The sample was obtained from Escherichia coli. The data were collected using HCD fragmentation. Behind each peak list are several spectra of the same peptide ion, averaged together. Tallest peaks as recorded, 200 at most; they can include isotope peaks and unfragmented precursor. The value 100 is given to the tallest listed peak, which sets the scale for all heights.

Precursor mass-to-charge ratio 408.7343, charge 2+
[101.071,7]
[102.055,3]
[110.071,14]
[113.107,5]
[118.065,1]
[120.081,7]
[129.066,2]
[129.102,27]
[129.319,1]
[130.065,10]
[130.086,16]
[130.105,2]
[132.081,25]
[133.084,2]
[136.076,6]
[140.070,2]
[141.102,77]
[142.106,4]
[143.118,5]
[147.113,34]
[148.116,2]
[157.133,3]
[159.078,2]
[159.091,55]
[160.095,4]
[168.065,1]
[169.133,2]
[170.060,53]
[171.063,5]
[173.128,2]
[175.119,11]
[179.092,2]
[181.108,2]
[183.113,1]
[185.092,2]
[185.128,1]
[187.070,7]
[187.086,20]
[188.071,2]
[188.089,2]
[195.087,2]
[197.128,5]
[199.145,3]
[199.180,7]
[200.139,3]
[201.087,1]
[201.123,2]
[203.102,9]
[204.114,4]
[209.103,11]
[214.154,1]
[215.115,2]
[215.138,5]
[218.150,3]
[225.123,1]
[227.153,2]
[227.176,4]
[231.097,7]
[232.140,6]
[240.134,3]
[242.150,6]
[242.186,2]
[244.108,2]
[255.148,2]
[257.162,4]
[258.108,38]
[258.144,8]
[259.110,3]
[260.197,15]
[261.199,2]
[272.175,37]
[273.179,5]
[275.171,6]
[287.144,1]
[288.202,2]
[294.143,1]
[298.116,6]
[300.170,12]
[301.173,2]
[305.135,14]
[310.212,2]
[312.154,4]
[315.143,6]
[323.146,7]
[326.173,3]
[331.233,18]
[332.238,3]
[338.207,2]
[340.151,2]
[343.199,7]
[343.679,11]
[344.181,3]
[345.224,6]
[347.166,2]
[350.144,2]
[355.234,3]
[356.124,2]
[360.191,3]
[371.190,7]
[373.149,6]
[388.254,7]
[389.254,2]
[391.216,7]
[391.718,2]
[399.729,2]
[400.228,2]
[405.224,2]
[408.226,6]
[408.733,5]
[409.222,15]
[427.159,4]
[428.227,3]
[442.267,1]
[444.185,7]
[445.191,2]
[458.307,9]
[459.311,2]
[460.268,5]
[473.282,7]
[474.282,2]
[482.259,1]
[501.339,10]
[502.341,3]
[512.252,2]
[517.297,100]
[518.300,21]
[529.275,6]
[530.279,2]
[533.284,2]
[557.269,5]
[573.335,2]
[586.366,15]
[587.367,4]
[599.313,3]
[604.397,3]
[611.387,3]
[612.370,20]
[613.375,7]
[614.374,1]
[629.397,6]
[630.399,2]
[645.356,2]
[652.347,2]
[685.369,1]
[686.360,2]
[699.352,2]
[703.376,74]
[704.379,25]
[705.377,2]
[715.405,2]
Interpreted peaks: 147.113 y1, 260.197 y2, 331.233 y3, 517.297 y5, 703.376 y6, 300.170 b2, 557.269 b5, 129.102 y1-H2O, 130.086 y1-NH3, 242.186 y2-H2O, 442.267 y4-H2O, 685.369 y6-H2O, 343.679 y6-NH3++, 652.347 b6-H2O, 272.175 a2, 529.275 a5, 399.729 parent-H2O++, 408.733 parent++, 258.108 int(GEA), 371.190 int(GEAL), 373.149 int(WGE), 444.185 int(WGEA), 102.055 immonium E, 159.091 immonium W, 148.116 y1 13C, 160.095 immonium W 13C, 259.110 int(GEA) 13C, 261.199 y2 13C, 273.179 a2 13C, 301.173 b2 13C, 332.238 y3 13C, 344.181 y6-NH3++ 13C, 445.191 int(WGEA) 13C, 518.300 y5 13C, 530.279 a5 13C, 704.379 y6 13C, 705.377 y6 13C2
What it could be:
- LWGEALK	secure, 99%
Mods: none
Molecular formula: C39H61N9O10
Monoisotopic mass: 815.4541 Da
Bond coverage: 5 of 6
Taxon: Escherichia coli
Stretches of unproven order: G3-E4